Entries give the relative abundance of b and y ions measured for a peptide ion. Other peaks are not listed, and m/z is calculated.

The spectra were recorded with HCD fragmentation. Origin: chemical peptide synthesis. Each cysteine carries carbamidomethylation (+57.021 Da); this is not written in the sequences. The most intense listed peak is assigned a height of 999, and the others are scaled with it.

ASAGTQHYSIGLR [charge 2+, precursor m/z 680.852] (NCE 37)
159.076	242	b2
175.119	336	y1
230.114	108	b3
287.135	92	b4
288.203	40	y2
345.224	277	y3
388.183	38	b5
423.235	270	y7^2
458.309	146	y4
487.264	16	y8^2
516.241	20	b6
537.254	6	b11^2
537.788	47	y9^2
545.341	681	y5
566.299	112	y10^2
601.817	114	y11^2
645.333	101	y12^2
653.300	64	b7
708.404	999	y6
816.363	30	b8
845.463	823	y7
903.396	25	b9
973.521	269	y8
1073.501	14	b11
1074.569	102	y9
1131.591	174	y10
1186.585	10	b12
1202.628	74	y11
1289.660	14	y12

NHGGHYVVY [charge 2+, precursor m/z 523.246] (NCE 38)
182.081	130	y1
252.109	448	b2
281.150	93	y2
309.131	30	b3
333.641	393	b6^2
366.152	62	b4
369.184	129	y6^2
383.175	79	b7^2
503.211	999	b5
666.274	299	b6
737.362	44	y6
765.343	82	b7
864.411	5	b8

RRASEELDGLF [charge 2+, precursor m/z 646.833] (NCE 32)
166.086	180	y1
279.170	25	y2
300.664	39	b5^2
313.210	14	b2
365.186	103	b6^2
421.728	29	b7^2
479.241	999	b8^2
507.752	281	b9^2
564.294	147	b10^2
564.303	147	y5
600.321	17	b5
729.364	17	b6
957.475	14	b8
1014.496	56	b9

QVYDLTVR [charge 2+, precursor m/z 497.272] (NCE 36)
175.119	827	y1
228.134	87	b2
274.187	350	y2
375.235	965	y3
391.198	62	b3
488.319	999	y4
603.346	293	y5

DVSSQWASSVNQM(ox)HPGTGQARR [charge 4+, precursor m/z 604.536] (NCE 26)
175.119	124	y1
215.103	562	b2
302.135	271	b3
421.733	138	y8^2
456.890	170	y12^3
489.913	150	y13^3
517.225	97	b5
518.923	269	y14^3
547.934	646	y15^3
563.780	263	y10^2
571.613	999	y16^3
627.810	317	y11^2
633.639	566	y17^3
684.831	573	y12^2
703.305	188	b6
705.336	295	y19^3
734.347	731	y20^3
777.881	430	y14^2
821.397	995	y15^2
856.916	688	y16^2
949.956	587	y17^2

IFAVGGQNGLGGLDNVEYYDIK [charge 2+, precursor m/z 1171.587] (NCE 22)
147.113	209	y1
260.197	671	y2
261.160	167	b2
332.197	692	b3
375.224	832	y3
431.265	438	b4
488.287	159	b5
538.287	784	y4
545.308	106	b6
673.367	369	b7
701.350	744	y5
787.410	385	b8
830.393	738	y6
835.407	12	y15^2
844.431	196	b9
899.436	50	y16^2
927.947	138	y17^2
929.461	168	y7
956.458	680	y18^2
957.515	830	b10
1005.992	842	y19^2
1014.537	246	b11
1041.510	715	y20^2
1043.504	278	y8
1071.558	96	b12
1115.045	126	y21^2
1158.531	458	y9
1184.642	248	b13
1271.615	123	y10
1299.669	152	b14
1328.637	356	y11
1385.658	999	y12
1413.712	65	b15
1498.742	116	y13
1512.781	230	b16
1555.764	317	y14
1641.823	171	b17
1669.807	240	y15
1804.886	112	b18
1854.887	123	y17
1911.908	333	y18
1967.950	102	b19

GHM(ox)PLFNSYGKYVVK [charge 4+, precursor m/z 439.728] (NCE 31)
147.113	722	y1
171.565	22	b3^2
173.128	115	y3^2
195.088	273	b2
246.181	272	y2
342.123	999	b3
345.250	26	y3
347.218	62	y6^2
428.750	112	y7^2
439.176	384	b4
439.912	112	y11^3
508.313	124	y4
521.274	92	y13^3
552.260	203	b5
602.822	368	y10^2
659.364	36	y11^2
693.429	374	y6
856.493	179	y7
943.525	223	y8
1057.568	27	y9

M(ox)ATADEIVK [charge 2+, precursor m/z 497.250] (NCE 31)
147.113	480	y1
219.080	728	b2
246.181	419	y2
320.127	82	b3
359.265	164	y3
388.213	34	y7^2
488.308	178	y4
506.192	9	b5
603.335	343	y5
635.234	51	b6
674.372	583	y6
748.318	35	b7
775.420	999	y7
846.457	327	y8

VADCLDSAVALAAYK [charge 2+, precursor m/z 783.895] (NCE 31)
147.113	269	y1
171.113	371	b2
286.140	284	b3
310.176	262	y2
381.213	238	y3
446.170	140	b4
452.250	393	y4
559.254	84	b5
565.334	207	y5
636.372	356	y6
641.329	71	y12^2
735.440	285	y7
806.477	312	y8
832.351	91	b8
893.509	431	y9
1008.536	999	y10
1121.620	456	y11
1281.651	134	y12
1396.678	170	y13

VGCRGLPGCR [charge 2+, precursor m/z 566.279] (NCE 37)
157.097	112	b2
175.119	662	y1
317.128	71	b3
392.171	58	y3
408.219	58	y7^2
473.229	150	b4
488.234	77	y8^2
489.224	999	y4
516.745	70	y9^2
530.250	108	b5
602.308	107	y5
643.334	498	b6
659.329	760	y6
797.409	165	b8
957.439	128	b9
975.461	180	y8

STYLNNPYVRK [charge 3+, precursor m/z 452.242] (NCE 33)
147.113	133	y1
189.087	193	b2
303.214	74	y2
331.703	176	y5^2
352.150	33	b3
388.724	41	y6^2
402.282	189	y3
445.746	66	y7^2
502.288	119	y8^2
565.346	256	y4
583.819	85	y9^2
662.398	999	y5
776.441	304	y6
890.484	483	y7
1003.568	86	y8

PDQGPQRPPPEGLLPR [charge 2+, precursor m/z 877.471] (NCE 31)
175.119	19	y1
272.172	29	y2
555.361	110	y5
628.805	21	b12^2
741.889	18	b14^2
771.431	999	y14^2
779.379	77	b7
975.562	142	y9
1199.580	82	b11
1482.770	30	b14
1579.823	21	b15

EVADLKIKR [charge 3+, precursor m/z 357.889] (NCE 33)
175.119	516	y1
208.653	8	y3^2
229.118	22	b2
272.700	271	y4^2
300.155	12	b3
303.214	273	y2
329.242	585	y5^2
386.756	303	y6^2
416.298	999	y3
422.274	418	y7^2
471.808	25	y8^2
544.393	728	y4
657.477	174	y5
772.504	93	y6
843.541	12	y7

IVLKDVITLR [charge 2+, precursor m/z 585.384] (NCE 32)
175.119	130	y1
213.160	660	b2
288.203	27	y2
326.244	56	b3
389.251	87	y3
422.766	311	y7^2
454.339	12	b4
479.308	489	y8^2
502.335	167	y4
528.842	272	y9^2
569.366	70	b5
601.403	325	y5
668.434	29	b6
716.430	999	y6
781.518	12	b7
844.525	620	y7
882.566	14	b8
957.609	778	y8
995.650	5	b9
1056.678	51	y9